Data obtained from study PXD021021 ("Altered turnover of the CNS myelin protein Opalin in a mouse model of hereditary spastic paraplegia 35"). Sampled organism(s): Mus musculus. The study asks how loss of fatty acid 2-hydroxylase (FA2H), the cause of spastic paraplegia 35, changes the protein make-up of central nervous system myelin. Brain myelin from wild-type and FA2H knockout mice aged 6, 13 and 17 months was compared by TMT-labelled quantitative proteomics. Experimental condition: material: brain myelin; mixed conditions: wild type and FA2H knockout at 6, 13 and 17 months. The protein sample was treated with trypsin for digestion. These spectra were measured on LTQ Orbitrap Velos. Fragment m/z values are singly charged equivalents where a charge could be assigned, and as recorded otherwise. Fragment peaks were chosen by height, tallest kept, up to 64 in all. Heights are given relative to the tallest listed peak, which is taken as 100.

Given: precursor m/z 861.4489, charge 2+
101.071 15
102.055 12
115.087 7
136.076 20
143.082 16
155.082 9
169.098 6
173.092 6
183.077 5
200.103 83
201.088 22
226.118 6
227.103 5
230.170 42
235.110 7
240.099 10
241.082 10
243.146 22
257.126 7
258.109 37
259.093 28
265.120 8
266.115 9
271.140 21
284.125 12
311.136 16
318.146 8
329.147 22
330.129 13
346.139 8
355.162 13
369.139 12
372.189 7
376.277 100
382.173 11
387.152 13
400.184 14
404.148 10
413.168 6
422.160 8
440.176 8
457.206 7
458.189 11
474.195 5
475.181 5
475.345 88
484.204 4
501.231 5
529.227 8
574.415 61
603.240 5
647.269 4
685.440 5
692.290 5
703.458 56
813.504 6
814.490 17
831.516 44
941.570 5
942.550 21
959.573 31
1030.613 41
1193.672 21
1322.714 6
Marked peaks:
101.071 imm(Q)
102.055 imm(E)
115.087 a2
136.076 imm(Y)
143.082 b2
173.092 internal-AE-28
183.077 internal-AE-18
200.103 b3
201.088 internal-AE
230.170 tag ion
235.110 internal-YA
240.099 internal-QE-18
241.082 internal-EE-18
243.146 a4
257.126 internal-QQ
258.109 internal-QE
259.093 internal-EE
271.140 b4
329.147 internal-AGAE
330.129 internal-AEE
372.189 a5
376.277 y1
382.173 b5-18
387.152 internal-GAEE
400.184 b5
404.148 internal-EEY-18
422.160 internal-EEY
457.206 internal-AQQE
475.345 y2
501.231 a6
529.227 b6
574.415 y3
685.440 y4-18
692.290 b7
703.458 y4
813.504 y5-18
814.490 y5-17
831.516 y5
941.570 y6-18
942.550 y6-17
959.573 y6
1030.613 y7
1193.672 y8
1322.714 y9
Candidates, best first:
* AAGAEEYAQQEVVK(+229.16) [99%]
Modified residues: a TMT 6/10/11-plex tag on K14 | Error: -0.1 ppm | Protein: 2',3'-cyclic-nucleotide 3'-phosphodiesterase (Cnp, P16330) | Taxon: Mus musculus | Measured neutral mass: 1720.883 Da